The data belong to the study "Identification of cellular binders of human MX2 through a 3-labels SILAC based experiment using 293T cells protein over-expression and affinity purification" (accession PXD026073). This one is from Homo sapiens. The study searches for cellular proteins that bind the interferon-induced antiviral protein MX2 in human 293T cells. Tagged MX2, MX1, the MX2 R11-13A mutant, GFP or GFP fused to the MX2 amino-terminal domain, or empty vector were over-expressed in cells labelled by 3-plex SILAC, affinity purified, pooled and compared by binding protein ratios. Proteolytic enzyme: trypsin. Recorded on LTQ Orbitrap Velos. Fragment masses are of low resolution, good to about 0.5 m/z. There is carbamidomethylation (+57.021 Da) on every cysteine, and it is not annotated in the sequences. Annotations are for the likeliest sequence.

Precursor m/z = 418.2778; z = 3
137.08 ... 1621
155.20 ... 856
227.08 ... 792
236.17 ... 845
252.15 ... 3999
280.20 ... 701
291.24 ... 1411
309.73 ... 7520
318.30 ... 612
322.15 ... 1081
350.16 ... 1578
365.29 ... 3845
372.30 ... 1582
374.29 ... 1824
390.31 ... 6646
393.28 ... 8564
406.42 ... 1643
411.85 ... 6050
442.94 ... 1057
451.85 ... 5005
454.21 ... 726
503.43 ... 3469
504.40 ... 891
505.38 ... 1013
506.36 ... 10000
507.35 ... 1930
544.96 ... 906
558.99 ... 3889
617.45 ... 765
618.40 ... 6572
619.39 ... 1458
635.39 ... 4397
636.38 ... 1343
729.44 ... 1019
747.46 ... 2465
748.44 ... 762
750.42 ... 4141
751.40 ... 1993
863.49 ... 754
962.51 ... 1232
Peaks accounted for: y1 at 155.20 | y2 at 291.24 | y3 at 390.31 | y4 at 503.43 | y5 at 618.40 | y5++ at 309.73 | y6 at 747.46 | y6++ at 374.29 | b2 at 280.20 | b3 at 393.28 | b4 at 506.36 | b5 at 635.39 | b5++ at 318.30 | b6 at 750.42 | b7 at 863.49 | b8 at 962.51 | y1-H2O at 137.08 | y3-H2O at 372.30 | y6-H2O at 729.44 | b5-H2O at 617.45 | a2 at 252.15 | a3 at 365.29 | y4 iso1 at 504.40 | b4 iso1 at 507.35 | y5 iso1 at 619.39 | b5 iso1 at 636.38 | y6 iso1 at 748.44 | b6 iso1 at 751.40
Putative peptide: R(+10)LLLEDLVK(+8)K(+8), very strong, 99%
Error: -0.7 ppm | Share of listed intensity explained: 77% | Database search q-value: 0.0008 | Protein's organism: Homo sapiens | Measured neutral mass: 1251.812 Da | Order not shown by the fragments: R1-L2